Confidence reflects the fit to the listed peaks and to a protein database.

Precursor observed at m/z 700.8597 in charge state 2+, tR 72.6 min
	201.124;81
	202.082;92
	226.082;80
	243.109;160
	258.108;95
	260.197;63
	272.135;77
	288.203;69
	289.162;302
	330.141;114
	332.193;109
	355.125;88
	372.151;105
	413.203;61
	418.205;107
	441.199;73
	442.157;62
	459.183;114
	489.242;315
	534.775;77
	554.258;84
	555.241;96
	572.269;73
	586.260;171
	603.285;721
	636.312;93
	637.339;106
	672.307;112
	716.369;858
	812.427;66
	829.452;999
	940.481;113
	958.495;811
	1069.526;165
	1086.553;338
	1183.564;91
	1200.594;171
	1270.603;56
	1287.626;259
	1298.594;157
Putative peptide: ISNQELLNAENR [very high, 99%]
Mods: none
Chemical formula: C57H97N19O22
Monoisotopic mass: 1399.7056 Da
Error: -0.5 ppm
Bond coverage: 10 of 11
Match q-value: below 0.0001
Taxon: Chlorobaculum tepidum
Precursor neutral mass: 1399.705 Da
Matched peaks: 201.12 (b2), 202.08 (internal-SN), 243.11 (internal-NQ), 258.11 (internal-QE), 272.14 (y2-NH3), 289.16 (y2), 330.14 (internal-SNQ), 372.15 (internal-NQE), 418.21 (y3), 459.18 (internal-SNQE), 489.24 (y4), 534.78 (y9-H2O^2), 554.26 (b5-H2O), 555.24 (b5-NH3), 572.27 (b5), 586.26 (y5-NH3), 603.29 (y5), 716.37 (y6), 812.43 (y7-NH3), 829.45 (y7), 940.48 (y8-H2O), 958.50 (y8), 1069.53 (y9-NH3), 1086.55 (y9), 1183.56 (y10-NH3), 1200.59 (y10), 1270.60 (y11-NH3), 1287.63 (y11)

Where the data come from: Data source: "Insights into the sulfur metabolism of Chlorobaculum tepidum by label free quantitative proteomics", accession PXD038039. The sample comes from Chlorobaculum tepidum TLS. Recorded for this sample: material: whole cell lysate; time: 20 hours post incubation. The digestion used trypsin. Fragmentation mode: HCD.